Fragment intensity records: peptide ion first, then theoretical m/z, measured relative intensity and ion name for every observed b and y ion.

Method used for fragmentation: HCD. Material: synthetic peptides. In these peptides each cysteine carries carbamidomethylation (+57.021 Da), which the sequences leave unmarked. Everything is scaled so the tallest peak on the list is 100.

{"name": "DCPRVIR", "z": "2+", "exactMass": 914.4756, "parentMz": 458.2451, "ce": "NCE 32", "x": [175.119, 276.065, 288.203, 320.716, 387.271, 400.732, 529.219, 628.287, 640.425, 741.371], "i": [17, 5, 2, 7, 3, 100, 2, 3, 1, 6], "assignment": ["y1", "b2", "y2", "y5²⁺", "y3", "y6²⁺", "b4", "b5", "y5", "b6"]}

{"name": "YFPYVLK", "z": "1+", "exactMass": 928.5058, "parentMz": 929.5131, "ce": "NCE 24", "x": [260.197, 311.139, 359.265, 408.192, 571.255, 619.381, 670.324, 766.450, 783.408], "i": [3, 4, 7, 4, 9, 100, 46, 5, 37], "assignment": ["y2", "b2", "y3", "b3", "b4", "y5", "b5", "y6", "b6"]}

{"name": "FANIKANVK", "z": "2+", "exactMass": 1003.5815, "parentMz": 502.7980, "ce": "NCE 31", "x": [147.113, 216.134, 219.113, 246.181, 333.156, 336.724, 360.224, 393.745, 429.264, 431.261, 446.240, 559.356, 574.335, 645.372, 672.440, 759.415, 786.483, 857.520, 858.483], "i": [58, 2, 53, 13, 53, 4, 11, 76, 100, 38, 9, 73, 2, 7, 36, 11, 67, 18, 13], "assignment": ["y1", "y4²⁺", "b2", "y2", "b3", "y6²⁺", "y3", "y7²⁺", "y8²⁺", "y4", "b4", "y5", "b5", "b6", "y6", "b7", "y7", "y8", "b8"]}

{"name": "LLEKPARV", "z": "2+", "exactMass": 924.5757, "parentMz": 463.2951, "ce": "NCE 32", "x": [118.086, 221.642, 227.175, 274.187, 285.690, 345.224, 350.211, 356.218, 404.756, 406.753, 442.277, 570.372, 652.403, 699.415, 812.499], "i": [3, 1, 28, 2, 9, 2, 7, 4, 2, 28, 100, 49, 3, 100, 16], "assignment": ["y1", "y4²⁺", "b2", "y2", "y5²⁺", "y3", "y6²⁺", "b3", "b7²⁺", "y7²⁺", "y4", "y5", "b6", "y6", "y7"]}

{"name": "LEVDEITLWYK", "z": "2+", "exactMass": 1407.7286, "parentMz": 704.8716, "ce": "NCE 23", "x": [147.113, 243.134, 310.176, 342.202, 457.229, 496.255, 583.808, 586.272, 609.340, 648.330, 699.356, 710.387, 800.404, 823.471, 913.488, 952.514, 1067.541, 1099.567, 1166.609, 1262.630, 1295.652], "i": [9, 100, 39, 19, 11, 28, 12, 12, 12, 3, 13, 32, 5, 18, 8, 14, 44, 11, 77, 3, 6], "assignment": ["y1", "b2", "y2", "b3", "b4", "y3", "y9²⁺", "b5", "y4", "y10²⁺", "b6", "y5", "b7", "y6", "b8", "y7", "y8", "b9", "y9", "b10", "y10"]}

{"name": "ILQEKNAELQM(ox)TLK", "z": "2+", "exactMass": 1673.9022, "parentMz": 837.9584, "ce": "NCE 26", "x": [147.113, 227.175, 260.197, 355.234, 361.245, 484.277, 508.280, 596.324, 612.372, 636.339, 657.840, 660.845, 708.364, 724.874, 726.414, 749.423, 781.416, 797.452, 878.465, 926.494, 949.502, 1039.578, 1063.545, 1167.637, 1191.640, 1320.683, 1448.741], "i": [17, 23, 17, 43, 13, 43, 13, 20, 20, 17, 13, 17, 17, 80, 20, 50, 50, 43, 23, 27, 30, 23, 100, 13, 33, 27, 7], "assignment": ["y1", "b2", "y2", "b3", "y3", "b4", "y4", "y10²⁺", "b5", "y5", "b11²⁺", "y11²⁺", "b12²⁺", "y12²⁺", "b6", "y6", "y13²⁺", "b7", "y7", "b8", "y8", "b9", "y9", "b10", "y10", "y11", "y12"]}

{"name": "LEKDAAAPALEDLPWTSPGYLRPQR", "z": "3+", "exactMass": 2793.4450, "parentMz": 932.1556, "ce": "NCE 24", "x": [243.134, 486.256, 557.293, 628.330, 699.367, 785.928, 1048.550, 1084.068, 1119.587, 1120.068, 1155.105, 1212.619, 1276.666], "i": [5, 11, 11, 16, 32, 21, 100, 32, 26, 37, 21, 37, 5], "assignment": ["b2", "b4", "b5", "b6", "b7", "y13²⁺", "y18²⁺", "y19²⁺", "y20²⁺", "b21²⁺", "y21²⁺", "y22²⁺", "y23²⁺"]}